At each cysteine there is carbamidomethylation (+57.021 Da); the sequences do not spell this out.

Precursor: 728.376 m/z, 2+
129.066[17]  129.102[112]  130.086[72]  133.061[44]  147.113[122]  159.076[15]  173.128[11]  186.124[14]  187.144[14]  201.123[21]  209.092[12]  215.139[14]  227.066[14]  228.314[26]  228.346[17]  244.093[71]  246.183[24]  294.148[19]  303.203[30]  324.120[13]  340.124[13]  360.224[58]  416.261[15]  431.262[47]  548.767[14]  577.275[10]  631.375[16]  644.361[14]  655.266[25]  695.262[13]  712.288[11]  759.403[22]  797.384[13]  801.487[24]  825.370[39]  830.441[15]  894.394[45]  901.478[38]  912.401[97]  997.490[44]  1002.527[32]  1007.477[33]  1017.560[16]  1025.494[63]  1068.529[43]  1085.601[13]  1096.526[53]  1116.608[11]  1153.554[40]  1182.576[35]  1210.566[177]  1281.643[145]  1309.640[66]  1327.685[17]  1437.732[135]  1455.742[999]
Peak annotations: y4 416.261, y6 +LD 644.361, y7 +D 759.403, y8 +A 830.441, y9 +A 901.478, y10 +T 1002.527, y13 +PDL 1327.685, b12 1182.576, b13 +V 1281.643, b2-NH3 209.092, b3-NH3 324.120, precursor 1455.742
Likeliest peptide: QPDLTAADLDAAVR 0.90
Molecular formula: C61H102N18O23 | Calculated monoisotopic mass: 1454.7365 Da | Matched intensity: 43% | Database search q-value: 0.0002 | Neutral mass: 1454.737 Da

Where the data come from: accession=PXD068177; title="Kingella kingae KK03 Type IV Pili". The material is from Kingella kingae PYKK081. Sample conditions: strain: KK03; genotype: wild type; material: purified type IV pili; medium: chocolate agar. Proteolysis: trypsin. MS/MS acquired on Orbitrap Exploris 480.